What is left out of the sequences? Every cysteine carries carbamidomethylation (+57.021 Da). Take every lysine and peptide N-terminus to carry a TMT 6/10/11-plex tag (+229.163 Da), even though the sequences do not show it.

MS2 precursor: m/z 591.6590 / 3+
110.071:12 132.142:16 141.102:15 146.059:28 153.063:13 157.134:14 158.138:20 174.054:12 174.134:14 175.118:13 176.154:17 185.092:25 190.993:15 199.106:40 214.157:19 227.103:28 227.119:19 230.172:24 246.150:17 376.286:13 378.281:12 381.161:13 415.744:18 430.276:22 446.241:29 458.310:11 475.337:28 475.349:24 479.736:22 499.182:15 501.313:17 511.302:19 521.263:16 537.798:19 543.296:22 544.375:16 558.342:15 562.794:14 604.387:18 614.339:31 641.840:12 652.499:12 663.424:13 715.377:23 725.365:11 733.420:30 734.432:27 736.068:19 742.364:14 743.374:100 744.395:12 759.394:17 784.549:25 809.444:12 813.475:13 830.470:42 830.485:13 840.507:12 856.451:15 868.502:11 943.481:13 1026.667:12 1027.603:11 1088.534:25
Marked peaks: 415.744 is y5++, 446.241 is b2+, 458.310 is y2-NH3+, 475.349 is y2+, 543.296 is b3+, 604.387 is y3+, 614.339 is b4+, 715.377 is a5+, 725.365 is b5-H2O+, 733.420 is y4+, 743.374 is b5+, 830.485 is y5+, 856.451 is b6+, 943.481 is b7+
Proposed sequence: TDPAELSPEEVK
Match confidence: firm, 99%
Modified residues: only the fixed ones
Chemical formula: C72[13C]8H131N15[15N]2O27
Mass error: -3.3 ppm
Matched intensity: 29%
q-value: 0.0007
Residues the ladder does not order: T1-D2, V11-K12

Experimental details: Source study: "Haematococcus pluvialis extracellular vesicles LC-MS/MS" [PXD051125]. Cleaved with trypsin.